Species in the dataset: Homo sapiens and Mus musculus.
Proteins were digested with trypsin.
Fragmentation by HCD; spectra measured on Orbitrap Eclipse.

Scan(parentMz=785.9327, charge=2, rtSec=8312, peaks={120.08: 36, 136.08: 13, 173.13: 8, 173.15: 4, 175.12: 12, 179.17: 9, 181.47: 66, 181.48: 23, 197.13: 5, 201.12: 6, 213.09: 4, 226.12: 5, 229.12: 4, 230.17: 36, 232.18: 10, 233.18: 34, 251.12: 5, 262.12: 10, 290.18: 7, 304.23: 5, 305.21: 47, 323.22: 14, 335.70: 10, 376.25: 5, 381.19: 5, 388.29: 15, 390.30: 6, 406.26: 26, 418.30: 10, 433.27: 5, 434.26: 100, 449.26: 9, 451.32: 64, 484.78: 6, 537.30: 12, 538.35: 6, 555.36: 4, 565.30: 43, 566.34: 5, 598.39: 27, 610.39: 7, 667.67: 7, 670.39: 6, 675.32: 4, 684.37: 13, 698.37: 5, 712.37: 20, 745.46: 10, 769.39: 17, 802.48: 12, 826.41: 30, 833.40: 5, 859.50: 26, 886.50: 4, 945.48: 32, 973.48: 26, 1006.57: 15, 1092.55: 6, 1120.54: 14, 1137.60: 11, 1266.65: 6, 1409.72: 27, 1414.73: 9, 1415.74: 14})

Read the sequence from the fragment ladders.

The precursor appears at m/z 785.9327 with charge 2+; its neutral mass is 1569.851 Da.

y ions: C-terminus first, starting mass water plus a proton (19.018):
y1 451.32: +432.30 = K(+304.21)
y2 598.39: +147.07 = F
y3 745.46: +147.07 = F
y4 802.48: +57.02 = G
y5 859.50: +57.02 = G
y6 1006.57: +147.07 = F
y7 1137.60: +131.03 = M
Taking the last y ion from MH+ leaves 433.26 = E with the terminal +304.21

b ions, from the N-terminus, starting at a proton (1.007):
b1 434.26: +433.25 = E with the terminal +304.21
b2 565.30: +131.04 = M
b3 712.37: +147.07 = F
b4 769.39: +57.02 = G
b5 826.41: +57.02 = G
b6 973.48: +147.07 = F
b7 1120.54: +147.06 = F
Subtract the last b ion from the whole peptide (MH+, less water): 432.31 = K(+304.21)

We match the spectrum to [+304.2071]-EMFGGFFK[+304.2071], calculated mass 1569.851 Da.

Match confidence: almost certain
Interpreted peaks: {"451.32": "y1", "598.39": "y2", "745.46": "y3", "802.48": "y4", "859.50": "y5", "1006.57": "y6", "1137.60": "y7", "434.26": "b1", "565.30": "b2", "712.37": "b3", "769.39": "b4", "826.41": "b5", "973.48": "b6", "1120.54": "b7", "406.26": "a1", "537.30": "a2", "684.37": "a3", "945.48": "a6", "1092.55": "a7", "262.12": "FGG internal", "120.08": "F immonium", "305.21": "tag ion"}